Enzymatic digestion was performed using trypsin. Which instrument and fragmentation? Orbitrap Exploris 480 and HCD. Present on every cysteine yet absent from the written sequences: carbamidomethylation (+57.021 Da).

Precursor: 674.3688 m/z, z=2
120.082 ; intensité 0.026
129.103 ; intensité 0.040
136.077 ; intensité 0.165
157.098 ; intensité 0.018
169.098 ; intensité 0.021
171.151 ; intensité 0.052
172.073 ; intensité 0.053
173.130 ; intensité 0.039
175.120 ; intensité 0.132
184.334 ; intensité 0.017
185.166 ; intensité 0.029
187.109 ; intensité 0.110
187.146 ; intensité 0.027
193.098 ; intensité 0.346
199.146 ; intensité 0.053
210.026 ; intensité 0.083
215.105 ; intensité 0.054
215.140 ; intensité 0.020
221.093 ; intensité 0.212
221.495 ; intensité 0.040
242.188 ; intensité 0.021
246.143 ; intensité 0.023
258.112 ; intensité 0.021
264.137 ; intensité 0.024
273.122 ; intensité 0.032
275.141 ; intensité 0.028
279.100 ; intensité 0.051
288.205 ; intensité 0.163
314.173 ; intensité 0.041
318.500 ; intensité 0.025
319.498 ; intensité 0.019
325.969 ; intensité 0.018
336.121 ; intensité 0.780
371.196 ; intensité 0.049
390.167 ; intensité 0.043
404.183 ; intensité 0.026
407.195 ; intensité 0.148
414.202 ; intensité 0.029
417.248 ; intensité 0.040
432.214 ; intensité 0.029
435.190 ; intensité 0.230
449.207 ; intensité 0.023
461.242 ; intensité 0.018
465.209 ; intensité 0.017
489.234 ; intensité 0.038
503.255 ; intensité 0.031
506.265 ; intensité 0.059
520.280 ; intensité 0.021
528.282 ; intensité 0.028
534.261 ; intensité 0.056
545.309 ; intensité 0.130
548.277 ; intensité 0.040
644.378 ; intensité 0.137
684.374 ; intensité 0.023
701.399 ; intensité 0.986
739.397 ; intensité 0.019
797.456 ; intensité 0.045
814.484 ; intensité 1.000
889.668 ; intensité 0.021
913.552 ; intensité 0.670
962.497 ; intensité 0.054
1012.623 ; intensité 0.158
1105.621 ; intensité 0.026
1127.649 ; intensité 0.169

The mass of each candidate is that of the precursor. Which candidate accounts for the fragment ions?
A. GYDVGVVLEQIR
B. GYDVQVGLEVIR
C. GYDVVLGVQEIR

The peptide is GYDVVLGVQEIR (C).

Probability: 0.99
What each peak is: 814.484 y7 | 701.399 y6 | 336.121 b3 | 913.552 y8 | 193.098 a2 | 435.190 b4 | 221.093 b2 | 1127.649 y10 | 136.077 Y immonium | 288.205 y2 | 1012.623 y9 | 407.195 a4 | 644.378 y5 | 175.120 y1 | 545.309 y4 | 187.109 internal DV-CO | 506.265 a5 | 534.261 b5 | 215.105 internal DV | 199.146 internal VV | 171.151 internal VV-CO | 279.100 internal YD | 371.196 internal QEI | 797.456 y7-NH3 | 314.173 internal DVV | 417.248 y3 | 129.103 internal GV-CO | 414.202 internal GVQE | 528.282 y4-NH3 | 684.374 y6-NH3 | 258.112 internal QE | 157.098 internal GV